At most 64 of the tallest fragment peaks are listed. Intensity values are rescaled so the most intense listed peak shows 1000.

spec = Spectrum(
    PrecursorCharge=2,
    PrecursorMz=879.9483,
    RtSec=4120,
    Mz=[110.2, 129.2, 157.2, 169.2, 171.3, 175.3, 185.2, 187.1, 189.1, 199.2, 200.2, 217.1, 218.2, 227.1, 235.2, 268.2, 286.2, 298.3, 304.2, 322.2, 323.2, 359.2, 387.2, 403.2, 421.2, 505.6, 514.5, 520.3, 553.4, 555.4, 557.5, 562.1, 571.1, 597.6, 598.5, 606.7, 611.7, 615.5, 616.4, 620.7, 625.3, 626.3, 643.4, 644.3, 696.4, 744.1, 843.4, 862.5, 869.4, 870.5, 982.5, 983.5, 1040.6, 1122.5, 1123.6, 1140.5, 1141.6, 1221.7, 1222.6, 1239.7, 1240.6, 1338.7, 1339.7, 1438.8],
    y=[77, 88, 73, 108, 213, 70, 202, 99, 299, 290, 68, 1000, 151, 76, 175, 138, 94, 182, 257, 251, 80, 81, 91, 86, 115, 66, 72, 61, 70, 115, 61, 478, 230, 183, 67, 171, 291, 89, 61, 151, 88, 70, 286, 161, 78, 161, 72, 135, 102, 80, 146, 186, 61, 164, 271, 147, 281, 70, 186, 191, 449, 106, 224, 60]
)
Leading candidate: IASFSHPEIGTVVVSES
How sure: 99%
Alternative assignments: n/a
Modified residues: none | Molecular formula: C78H123N19O27 | Precursor mass error: -0.9 ppm | Intensity explained: 40% | Backbone bonds with an ion: 9 of 16 | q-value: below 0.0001 | Order taken from the database: I1-A2, S3-H6, P7-E8, G10-T11, E16-S17
Interpreted peaks:
217.1  y2-H2O
562.1  b11-H2O^2+
643.4  b6
304.2  y3-H2O
322.2  y3
185.2  b2
1239.7  b12
235.2  y2
1122.5  b11-H2O
1140.5  b11
982.5  b9
421.2  y4
1338.7  b13
869.4  b8
625.3  b6-H2O
403.2  y4-H2O
110.2  imm(H)
157.2  a2
1221.7  b12-H2O
520.3  y5

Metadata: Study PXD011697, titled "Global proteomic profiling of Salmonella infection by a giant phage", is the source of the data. Conditions of this sample: organism: Salmonella enterica serovar Typhimurium; material: cells; medium: M9CA medium with glucose. The sample was digested using trypsin. The instrument in this experiment was Orbitrap Fusion Lumos. Fragments were measured at unit resolution, so match them within 0.5 m/z.